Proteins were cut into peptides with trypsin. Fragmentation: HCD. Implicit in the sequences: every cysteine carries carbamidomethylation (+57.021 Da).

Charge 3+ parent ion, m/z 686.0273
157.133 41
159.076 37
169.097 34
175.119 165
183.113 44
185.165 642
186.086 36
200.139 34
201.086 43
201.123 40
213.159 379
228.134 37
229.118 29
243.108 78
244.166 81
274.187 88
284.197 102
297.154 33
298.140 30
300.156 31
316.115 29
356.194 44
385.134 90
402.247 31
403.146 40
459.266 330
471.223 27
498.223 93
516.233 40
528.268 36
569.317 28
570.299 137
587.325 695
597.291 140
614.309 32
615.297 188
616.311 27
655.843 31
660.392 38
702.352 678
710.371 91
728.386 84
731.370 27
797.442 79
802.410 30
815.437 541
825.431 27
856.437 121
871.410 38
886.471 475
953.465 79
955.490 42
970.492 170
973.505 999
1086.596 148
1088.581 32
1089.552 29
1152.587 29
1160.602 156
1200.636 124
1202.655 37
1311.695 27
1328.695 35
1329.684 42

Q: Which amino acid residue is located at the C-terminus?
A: It is arginine (R).

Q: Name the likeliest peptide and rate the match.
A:
1. IVAEDSIQNLSALDQGQVR: 99%

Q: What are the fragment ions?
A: {"175.119": "y1 +R", "274.187": "y2 +V", "402.247": "y3 +Q", "459.266": "y4 +G", "587.325": "y5 +Q", "702.352": "y6 +D", "815.437": "y7 +L", "886.471": "y8 +A", "973.505": "y9 +S", "1086.596": "y10 +L", "1200.636": "y11 +N", "1328.695": "y12 +Q", "213.159": "b2 +IV", "284.197": "b3 +A", "528.268": "b5 +ED", "615.297": "b6 +S", "728.386": "b7 +I", "856.437": "b8 +Q", "970.492": "b9 +N", "570.299": "y5-NH3", "955.490": "y9-H2O", "655.843": "y12-H2O++", "597.291": "b6-H2O", "710.371": "b7-H2O", "953.465": "b9-NH3", "1152.587": "b11-H2O", "185.165": "a2", "159.076": "internal-SA", "183.113": "internal-SI-H2O", "186.086": "internal-QG", "200.139": "internal-NL-CO", "201.086": "internal-AE", "201.123": "internal-SI", "228.134": "internal-NL", "229.118": "internal-LD", "243.108": "internal-QN", "300.156": "internal-VAE", "316.115": "internal-AED", "356.194": "internal-IQN", "403.146": "internal-AEDS"}

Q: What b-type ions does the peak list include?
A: b2, b3, b5, b6, b7, b8 and b9.

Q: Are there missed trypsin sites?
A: It has none.

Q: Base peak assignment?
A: At m/z 973.505: y9, corresponding to the last 9 residues (SALDQGQVR), charge 1+.

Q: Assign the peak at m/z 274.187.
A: m/z 274.187 is due to y2, that is, the last 2 residues (VR), charge 1+.